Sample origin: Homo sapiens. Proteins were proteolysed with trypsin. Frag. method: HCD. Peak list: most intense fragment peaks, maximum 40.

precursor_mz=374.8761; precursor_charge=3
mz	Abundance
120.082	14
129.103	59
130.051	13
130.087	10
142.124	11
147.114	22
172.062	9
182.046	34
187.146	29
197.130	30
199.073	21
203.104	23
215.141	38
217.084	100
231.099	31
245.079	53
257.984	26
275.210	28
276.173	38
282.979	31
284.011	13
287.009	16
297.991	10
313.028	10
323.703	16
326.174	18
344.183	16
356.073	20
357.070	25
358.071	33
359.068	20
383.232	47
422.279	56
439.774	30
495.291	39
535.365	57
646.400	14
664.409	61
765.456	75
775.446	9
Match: DELTEIFKK [99%]
PTMs: none
Molecular formula: C51H83N11O17
Theoretical neutral mass: 1121.5968 Da
Protein match: Ubiquitin-associated domain-containing protein 1 (UBAC1, Q9BSL1)
Residues the ladder does not order: D1-E2
Fragment ions:
- 120.082: Imm-F
- 129.103: y1-H2O
- 130.087: y1-NH3
- 147.114: y1
- 187.146: int(LT-CO)
- 197.130: int(LT-H2O)
- 203.104: int(TE-CO)
- 215.141: int(LT)
- 217.084: a2
- 231.099: int(TE)
- 245.079: b2
- 275.210: y2
- 276.173: int(FK)
- 323.703: y5-H2O++
- 326.174: int(ELT-H2O)
- 344.183: int(ELT)
- 383.232: y6++
- 422.279: y3
- 439.774: y7++
- 495.291: y8-H2O++
- 535.365: y4
- 646.400: y5-H2O
- 664.409: y5
- 765.456: y6